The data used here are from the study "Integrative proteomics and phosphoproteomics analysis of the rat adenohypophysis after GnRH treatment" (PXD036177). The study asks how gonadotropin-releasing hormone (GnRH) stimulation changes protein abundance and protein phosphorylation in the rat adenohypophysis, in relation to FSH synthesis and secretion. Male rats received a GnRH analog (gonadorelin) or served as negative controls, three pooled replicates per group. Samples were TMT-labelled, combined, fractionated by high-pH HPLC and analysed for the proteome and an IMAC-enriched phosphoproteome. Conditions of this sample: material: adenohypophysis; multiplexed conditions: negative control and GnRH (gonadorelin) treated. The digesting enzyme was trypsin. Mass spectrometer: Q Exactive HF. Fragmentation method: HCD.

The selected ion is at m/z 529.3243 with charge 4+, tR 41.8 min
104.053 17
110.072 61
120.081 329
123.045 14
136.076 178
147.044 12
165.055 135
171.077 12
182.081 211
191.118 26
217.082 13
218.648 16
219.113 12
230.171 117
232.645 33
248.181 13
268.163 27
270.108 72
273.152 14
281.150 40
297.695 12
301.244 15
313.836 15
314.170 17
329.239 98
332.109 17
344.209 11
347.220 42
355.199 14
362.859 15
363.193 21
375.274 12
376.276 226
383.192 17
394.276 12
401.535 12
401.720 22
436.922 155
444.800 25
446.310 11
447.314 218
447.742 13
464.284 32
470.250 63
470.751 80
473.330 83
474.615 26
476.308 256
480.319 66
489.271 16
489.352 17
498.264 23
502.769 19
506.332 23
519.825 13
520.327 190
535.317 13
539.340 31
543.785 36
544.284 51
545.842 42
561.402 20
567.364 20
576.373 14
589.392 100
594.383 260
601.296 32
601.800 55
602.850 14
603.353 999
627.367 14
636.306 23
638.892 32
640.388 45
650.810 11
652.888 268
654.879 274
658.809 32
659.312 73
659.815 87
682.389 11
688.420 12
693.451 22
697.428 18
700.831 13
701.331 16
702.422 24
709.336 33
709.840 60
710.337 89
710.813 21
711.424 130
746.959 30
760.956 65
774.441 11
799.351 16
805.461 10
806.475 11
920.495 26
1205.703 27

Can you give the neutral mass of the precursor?
Computed: 2113.268 Da. Method: (m/z − 1.00728) × 4.

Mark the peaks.
110.072 imm(H)
120.081 imm(F)
230.171 intact tag
232.645 b2++
268.163 b3++
270.108 internal PGD
297.695 y3++
347.220 b5+++
376.276 y1
383.192 internal PGDL
436.922 b8+++
447.314 y2
464.284 b2
474.615 b9+++
520.327 b5++
535.317 b3
576.373 y3-H2O
594.383 y3
627.367 internal K[+229.1629]PGD
654.879 b8++
682.389 b4
693.451 y4
702.422 b9-H2O++
711.424 b9++
760.956 b10++

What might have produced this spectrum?
[+229.1629]-PHAFK[+229.1629]PGDLVFAK[+229.1629]
How sure: confident

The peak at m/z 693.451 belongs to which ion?
m/z 693.451 represents y4, namely the last 4 residues (VFAK), charge 1+.

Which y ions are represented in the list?
y1, y2, y3 and y4.